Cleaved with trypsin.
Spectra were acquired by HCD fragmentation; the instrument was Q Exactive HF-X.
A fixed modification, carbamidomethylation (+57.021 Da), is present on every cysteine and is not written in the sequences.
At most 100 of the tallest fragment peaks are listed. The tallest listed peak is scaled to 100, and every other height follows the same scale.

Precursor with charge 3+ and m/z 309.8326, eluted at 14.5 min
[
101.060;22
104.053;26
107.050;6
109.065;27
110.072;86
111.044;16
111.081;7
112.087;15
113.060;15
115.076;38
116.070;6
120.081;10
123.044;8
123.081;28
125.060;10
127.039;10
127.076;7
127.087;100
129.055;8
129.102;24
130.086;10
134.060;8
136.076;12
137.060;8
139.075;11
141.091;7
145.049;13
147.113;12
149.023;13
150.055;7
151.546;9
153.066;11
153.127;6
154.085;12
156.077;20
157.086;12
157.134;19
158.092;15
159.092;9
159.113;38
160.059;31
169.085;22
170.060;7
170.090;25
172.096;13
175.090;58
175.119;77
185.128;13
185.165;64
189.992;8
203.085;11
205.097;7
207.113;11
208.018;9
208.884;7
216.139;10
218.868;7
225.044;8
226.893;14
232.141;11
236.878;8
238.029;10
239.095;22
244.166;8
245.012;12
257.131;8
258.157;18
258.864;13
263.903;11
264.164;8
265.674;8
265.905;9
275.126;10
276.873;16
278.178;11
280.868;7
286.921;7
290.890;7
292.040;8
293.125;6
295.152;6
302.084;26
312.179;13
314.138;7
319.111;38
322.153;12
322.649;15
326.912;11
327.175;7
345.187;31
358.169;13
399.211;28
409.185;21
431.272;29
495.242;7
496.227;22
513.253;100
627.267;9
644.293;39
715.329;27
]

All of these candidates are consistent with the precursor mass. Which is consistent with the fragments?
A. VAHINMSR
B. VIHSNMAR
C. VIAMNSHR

Selected: C, VIAMNSHR. Matching b and y ions: 1 for A, 3 for B and 9 for C.

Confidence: high
Matched peaks: 104.053 [M immonium]; 110.072 [H immonium]; 112.087 [R-NH3 immonium]; 158.092 [y1-NH3]; 175.119 [y1]; 185.165 [a2]; 257.131 [y4++]; 295.152 [y2-NH3]; 312.179 [y2]; 314.138 [y5-NH3++]; 322.649 [y5++]; 358.169 [y6++]; 399.211 [y3]; 495.242 [y4-H2O]; 496.227 [y4-NH3]; 513.253 [y4]; 627.267 [y5-NH3]; 644.293 [y5]; 715.329 [y6]